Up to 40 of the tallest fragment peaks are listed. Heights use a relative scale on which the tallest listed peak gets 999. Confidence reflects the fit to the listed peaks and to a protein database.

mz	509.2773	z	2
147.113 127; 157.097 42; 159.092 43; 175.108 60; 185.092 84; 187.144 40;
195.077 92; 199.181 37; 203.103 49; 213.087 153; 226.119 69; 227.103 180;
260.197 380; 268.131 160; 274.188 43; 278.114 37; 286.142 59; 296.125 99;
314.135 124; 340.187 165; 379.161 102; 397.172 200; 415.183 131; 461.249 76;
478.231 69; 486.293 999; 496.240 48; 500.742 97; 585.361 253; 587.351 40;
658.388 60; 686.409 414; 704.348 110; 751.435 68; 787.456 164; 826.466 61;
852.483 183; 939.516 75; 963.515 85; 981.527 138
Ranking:
1. [+42.0106]-STTTVPELK (99%)
Molecular formula: C44H76N10O17
Monoisotopic mass: 1016.5390 Da
Error: +1.0 ppm
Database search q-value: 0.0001
Species: Mus musculus
Neutral mass: 1016.540 Da
Fragment annotation:
- y1, 147.113
- a2, 203.103
- b2-H2O, 213.087
- int(PE), 227.103
- y2, 260.197
- b3-H2O, 314.135
- int(PEL), 340.187
- b4-H2O, 415.183
- y4, 486.293
- y5, 585.361
- y6, 686.409
- y7, 787.456

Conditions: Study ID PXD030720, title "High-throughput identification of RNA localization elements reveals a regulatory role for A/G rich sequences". Source species: Mus musculus. Sample conditions: material: RNA pull-down eluate from differentiated neuronal cell lysate; extract: desthiobiotinylated RNA affinity purification. Protein cleavage by trypsin. Data were collected on Q Exactive HF. The software merged each recognised isotope cluster into one peak at charge 1.